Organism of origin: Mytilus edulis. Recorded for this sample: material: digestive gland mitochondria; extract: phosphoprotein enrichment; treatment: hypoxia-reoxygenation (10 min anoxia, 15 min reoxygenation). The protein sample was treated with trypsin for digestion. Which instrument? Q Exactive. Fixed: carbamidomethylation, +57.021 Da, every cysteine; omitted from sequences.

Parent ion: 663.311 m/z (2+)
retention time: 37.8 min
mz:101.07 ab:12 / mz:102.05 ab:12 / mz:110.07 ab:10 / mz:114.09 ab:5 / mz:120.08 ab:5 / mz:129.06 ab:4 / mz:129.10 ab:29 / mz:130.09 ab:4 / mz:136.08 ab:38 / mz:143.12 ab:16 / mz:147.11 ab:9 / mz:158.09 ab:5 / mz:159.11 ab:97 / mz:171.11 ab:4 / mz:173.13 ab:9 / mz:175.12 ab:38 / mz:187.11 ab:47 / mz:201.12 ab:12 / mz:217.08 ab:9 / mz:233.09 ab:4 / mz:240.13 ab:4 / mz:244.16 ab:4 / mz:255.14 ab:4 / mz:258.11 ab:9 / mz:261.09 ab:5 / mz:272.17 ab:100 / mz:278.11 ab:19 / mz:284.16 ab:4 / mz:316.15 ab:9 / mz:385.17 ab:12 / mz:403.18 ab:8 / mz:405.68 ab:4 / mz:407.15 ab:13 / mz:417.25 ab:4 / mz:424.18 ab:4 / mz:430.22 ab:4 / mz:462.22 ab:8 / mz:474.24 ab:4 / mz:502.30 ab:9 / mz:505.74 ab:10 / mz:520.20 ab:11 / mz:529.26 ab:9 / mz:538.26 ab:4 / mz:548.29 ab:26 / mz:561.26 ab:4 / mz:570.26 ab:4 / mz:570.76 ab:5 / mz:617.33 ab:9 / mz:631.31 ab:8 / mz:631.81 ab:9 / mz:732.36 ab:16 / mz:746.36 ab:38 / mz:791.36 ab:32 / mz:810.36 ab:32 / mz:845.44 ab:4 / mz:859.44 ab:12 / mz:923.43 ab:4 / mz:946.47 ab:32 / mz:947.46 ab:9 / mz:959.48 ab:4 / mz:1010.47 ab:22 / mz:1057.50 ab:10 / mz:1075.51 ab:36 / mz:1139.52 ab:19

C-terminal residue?
The residue is arginine (R).

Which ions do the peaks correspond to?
{"y1 +R": 175.12, "y3 +NK": 417.25, "y4 +M": 548.29, "y6 +M(ox)D": 810.36, "y6(2+)": 405.68, "y7 +I": 923.43, "y7(2+)": 462.22, "y8 +S": 1010.47, "y8(2+)": 505.74, "y9 +E": 1139.52, "y9(2+)": 570.26, "b2 +SV": 187.11, "b3 +E": 316.15, "b4 +S": 403.18, "y1-NH3": 158.09, "y6-CH4SO": 746.36, "y7-CH4SO": 859.44, "y7-CH4SO(2+)": 430.22, "y8-CH4SO": 946.47, "y9-CH4SO": 1075.51, "y9-CH4SO(2+)": 538.26, "y9-H2O(2+)": 561.26, "b4-H2O": 385.17, "a2": 159.11, "parent-CH4SO(2+)": 631.31, "immonium E": 102.05, "y9(2+) 13C": 570.76, "parent-CH4SO(2+) 13C": 631.81}

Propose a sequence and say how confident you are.
1. SVESIM(ox)DMNKR: 98%